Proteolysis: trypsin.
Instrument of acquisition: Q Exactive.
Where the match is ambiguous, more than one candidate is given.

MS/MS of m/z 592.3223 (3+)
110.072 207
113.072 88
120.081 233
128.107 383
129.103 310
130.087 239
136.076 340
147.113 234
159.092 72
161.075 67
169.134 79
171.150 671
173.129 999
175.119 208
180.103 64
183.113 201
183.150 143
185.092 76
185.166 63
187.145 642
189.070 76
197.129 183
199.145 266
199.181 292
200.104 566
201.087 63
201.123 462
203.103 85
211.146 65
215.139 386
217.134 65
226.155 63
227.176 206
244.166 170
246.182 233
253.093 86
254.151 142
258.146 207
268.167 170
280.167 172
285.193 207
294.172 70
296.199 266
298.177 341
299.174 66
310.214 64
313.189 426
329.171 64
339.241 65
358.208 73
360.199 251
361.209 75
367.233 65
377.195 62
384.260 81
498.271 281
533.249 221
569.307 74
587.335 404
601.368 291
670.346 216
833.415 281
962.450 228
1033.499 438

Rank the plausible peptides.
{"VTILTTLAEYTAHDVK": "99%"}

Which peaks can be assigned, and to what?
ion	m/z
immonium H	110.07
y1-18	129.10
y1-17	130.09
immonium Y	136.08
y1	147.11
a2	173.13
b2-18	183.11
b2	201.12
y2	246.18
b3-18	296.20
y3	361.21
y4	498.27
y5	569.31
y6	670.35
y7	833.42
y8	962.45
y9	1033.50

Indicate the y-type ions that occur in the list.
y1, y2, y3, y4, y5, y6, y7, y8 and y9.

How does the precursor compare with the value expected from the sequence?
The calculated m/z is 592.3244, so the error is -3.5 ppm.

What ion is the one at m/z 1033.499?
Peak m/z 1033.499 -> y9: the last 9 residues (AEYTAHDVK), charge 1+.

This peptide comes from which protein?
AP complex subunit beta (NCU09721, Q7S2Q5), residues 224 to 239.